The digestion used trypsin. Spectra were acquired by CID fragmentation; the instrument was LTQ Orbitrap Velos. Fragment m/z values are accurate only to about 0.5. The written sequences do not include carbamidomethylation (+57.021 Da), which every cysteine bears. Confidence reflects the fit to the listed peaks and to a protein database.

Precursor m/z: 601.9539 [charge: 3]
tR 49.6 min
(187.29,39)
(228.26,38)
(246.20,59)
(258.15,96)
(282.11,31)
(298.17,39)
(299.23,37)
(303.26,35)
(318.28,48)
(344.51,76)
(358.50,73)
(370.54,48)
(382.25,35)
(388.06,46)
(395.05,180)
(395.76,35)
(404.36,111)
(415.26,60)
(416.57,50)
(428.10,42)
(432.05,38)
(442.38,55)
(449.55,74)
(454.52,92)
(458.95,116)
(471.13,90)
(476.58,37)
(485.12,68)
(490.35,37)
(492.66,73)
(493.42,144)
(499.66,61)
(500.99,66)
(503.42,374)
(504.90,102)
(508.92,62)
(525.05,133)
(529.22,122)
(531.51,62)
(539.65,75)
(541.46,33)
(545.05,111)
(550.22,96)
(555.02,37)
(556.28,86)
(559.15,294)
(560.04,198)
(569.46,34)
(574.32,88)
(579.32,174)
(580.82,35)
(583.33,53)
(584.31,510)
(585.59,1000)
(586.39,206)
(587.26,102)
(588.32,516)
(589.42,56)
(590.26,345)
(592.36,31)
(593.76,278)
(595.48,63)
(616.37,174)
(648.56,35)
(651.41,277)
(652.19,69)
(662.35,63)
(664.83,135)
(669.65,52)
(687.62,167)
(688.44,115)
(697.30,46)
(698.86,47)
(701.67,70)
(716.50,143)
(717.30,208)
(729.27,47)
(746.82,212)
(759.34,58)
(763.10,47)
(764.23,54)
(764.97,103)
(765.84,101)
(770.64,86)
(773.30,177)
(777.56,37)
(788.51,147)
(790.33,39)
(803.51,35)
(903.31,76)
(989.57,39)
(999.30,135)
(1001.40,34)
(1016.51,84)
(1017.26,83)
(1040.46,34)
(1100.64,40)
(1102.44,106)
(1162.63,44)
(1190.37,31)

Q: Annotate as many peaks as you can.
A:
y(4) 404.36
y(5) 503.42
y(6) 616.37
y(7) 687.62
y(8)^2 395.05
y(11)^2 590.26
b(3) 382.25
b(7) 903.31
b(8) 1016.51
b(11)^2 651.41
y(8) or b(6) 788.51

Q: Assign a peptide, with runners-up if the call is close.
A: FM(+15.99)SNEYDLTALVEAGK [very high, 99%]

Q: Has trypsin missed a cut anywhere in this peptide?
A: No missed cleavages.

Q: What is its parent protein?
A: Glucose-methanol-choline oxidoreductase N-terminal domain-containing protein (BN1708_015652, A0A0G4M6Y8), residues 463 to 478 (other genes whose proteins hold it: 1).